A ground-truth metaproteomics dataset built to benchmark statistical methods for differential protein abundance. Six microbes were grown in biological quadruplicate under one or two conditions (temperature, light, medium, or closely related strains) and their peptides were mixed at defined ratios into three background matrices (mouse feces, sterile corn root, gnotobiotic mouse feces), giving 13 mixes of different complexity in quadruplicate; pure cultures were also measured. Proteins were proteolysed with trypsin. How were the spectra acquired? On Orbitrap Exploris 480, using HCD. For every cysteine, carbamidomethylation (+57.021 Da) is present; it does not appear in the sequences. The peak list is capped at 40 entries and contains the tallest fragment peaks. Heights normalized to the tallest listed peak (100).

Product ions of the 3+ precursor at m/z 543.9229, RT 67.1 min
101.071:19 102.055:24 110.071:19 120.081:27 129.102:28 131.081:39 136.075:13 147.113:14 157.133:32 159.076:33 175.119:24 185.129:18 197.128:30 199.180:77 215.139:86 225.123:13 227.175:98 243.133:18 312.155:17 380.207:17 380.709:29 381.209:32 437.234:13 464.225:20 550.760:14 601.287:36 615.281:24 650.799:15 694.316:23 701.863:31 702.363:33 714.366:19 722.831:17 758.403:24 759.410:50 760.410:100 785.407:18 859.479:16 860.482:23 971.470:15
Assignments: {"y1": 175.119, "y4": 464.225, "y5": 601.287, "y6": 714.366, "y7": 785.407, "y9": 971.470, "y10²⁺": 550.760, "y11²⁺": 615.281, "y12²⁺": 650.799, "y13²⁺": 694.316, "b2": 243.133, "b2-H2O": 225.123, "b3-H2O": 312.155, "a1": 102.055, "a2": 215.139, "imm(H)": 110.071}
Ranking:
- ELSAEEDAALHSMAR (very strong)
Elemental formula: C66H108N20O26S
Monoisotopic mass: 1628.7464 Da
Precursor mass error: +0.3 ppm
Bonds covered: 10 of 14
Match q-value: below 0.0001
Measured neutral mass: 1628.747 Da
Order not shown by the fragments: E1-L2, D7-A8, S12-A14